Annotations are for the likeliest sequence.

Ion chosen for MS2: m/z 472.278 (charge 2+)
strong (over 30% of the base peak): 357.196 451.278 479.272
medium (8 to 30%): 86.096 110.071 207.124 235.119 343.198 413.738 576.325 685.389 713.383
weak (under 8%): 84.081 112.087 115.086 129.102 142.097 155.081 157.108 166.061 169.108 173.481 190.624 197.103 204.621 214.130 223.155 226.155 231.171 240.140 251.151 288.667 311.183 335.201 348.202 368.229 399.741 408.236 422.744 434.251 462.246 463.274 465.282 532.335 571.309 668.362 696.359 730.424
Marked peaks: 231.171 = y2 +IV, 368.229 = y3 +H, 465.282 = y4 +P, 730.424 = y7 +PPA, 214.130 = b2 +RG, 311.183 = b3 +P, 408.236 = b4 +P, 204.621 = b4++, 479.272 = b5 +A, 240.140 = b5++, 576.325 = b6 +P, 288.667 = b6++, 713.383 = b7 +H, 357.196 = b7++, 413.738 = b8++ +I, 197.103 = b2-NH3, 462.246 = b5-NH3, 696.359 = b7-NH3, 451.278 = a5, 685.389 = a7, 463.274 = precursor-H2O++, 155.081 = GP internal, 207.124 = PH-CO internal, 223.155 = HI-CO internal, 235.119 = PH internal, 251.151 = HI internal, 348.202 = PHI internal, 86.096 = L/I immonium, 110.071 = H immonium, 112.087 = R-NH3 immonium
Candidate peptides:
#1 RGPPAPHIV: 99%
Mods: none | Elemental formula: C43H70N14O10 | Calculated monoisotopic mass: 942.5399 Da | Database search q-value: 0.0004 | Protein: Protein transport protein Sec24B (SEC24B, O95487) | Residues: 119-127 | Species: Homo sapiens | Precursor neutral mass: 942.541 Da | Stretches of unproven order: R1-G2

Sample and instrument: This sample is of Homo sapiens origin. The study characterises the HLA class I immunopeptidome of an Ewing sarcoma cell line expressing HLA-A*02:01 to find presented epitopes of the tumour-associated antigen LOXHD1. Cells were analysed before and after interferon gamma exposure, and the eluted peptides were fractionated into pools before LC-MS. HLA-I complexes from SK-N-MC/HLA-A*02:01 cells were immunoprecipitated (bb7.2 then w6/32) and acid-eluted. Peptides were fractionated on monolithic C18 RP-HPLC into pools, then analysed label-free on an Orbitrap Fusion. The sample: run type: fraction series; strain: SK-N-MC expressing HLA-A*02:01; material: cells; health: Ewing sarcoma; treatment: interferon gamma; dose: 100 IU/mL; time: 24 h; extract: HLA class I peptides (bb7.2 immunoprecipitation); fraction: 4. Note that the peptides were measured with no protease digestion. Instrument = Orbitrap Fusion; fragmentation = HCD.